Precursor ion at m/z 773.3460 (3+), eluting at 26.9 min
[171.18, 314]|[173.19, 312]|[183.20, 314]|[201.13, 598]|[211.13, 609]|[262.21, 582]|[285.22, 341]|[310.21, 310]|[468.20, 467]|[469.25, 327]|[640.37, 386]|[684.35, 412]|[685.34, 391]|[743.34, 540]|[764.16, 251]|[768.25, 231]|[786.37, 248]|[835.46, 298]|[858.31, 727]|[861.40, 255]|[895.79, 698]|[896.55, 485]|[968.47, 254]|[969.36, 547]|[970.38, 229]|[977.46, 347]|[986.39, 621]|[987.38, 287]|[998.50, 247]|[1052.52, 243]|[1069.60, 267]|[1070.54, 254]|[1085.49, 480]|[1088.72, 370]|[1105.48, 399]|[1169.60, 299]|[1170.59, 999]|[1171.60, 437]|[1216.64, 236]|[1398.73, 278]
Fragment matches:
  310.21 y2 +YK
  468.20 y4 +GT
  743.34 y7 +CGD
  858.31 y8 +D
  986.39 y9 +Q
  1085.49 y10 +V
  171.18 b2 +VA
  285.22 b3 +N
  968.47 y9-H2O
  1052.52 b11-H2O
  1216.64 b12-NH3
  640.37 y6 or b7
  987.38 y9 isotope
Rank 1: VANPSGNLTDTYVQDCGDGTYK
Estimated confidence: 99%
Competing matches: none found
Mods: none; Mass error: -0.3 ppm; Matched intensity: 33%; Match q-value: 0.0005; Taxon: Mus musculus; Order taken from the database: V1-A2, P4-Y12, C16-D18, G19-T20, Y21-K22

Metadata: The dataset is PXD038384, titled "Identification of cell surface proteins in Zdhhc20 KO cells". Sample source (organism): Mus musculus. The sample: material: pancreatic cancer cells; genotype: wild type (parental); extract: cell surface biotinylation enrichment. Digestion was done with trypsin. Spectra from Orbitrap Fusion Lumos, fragmentation method HCD. The fragment scans are low resolution (about ±0.5 m/z).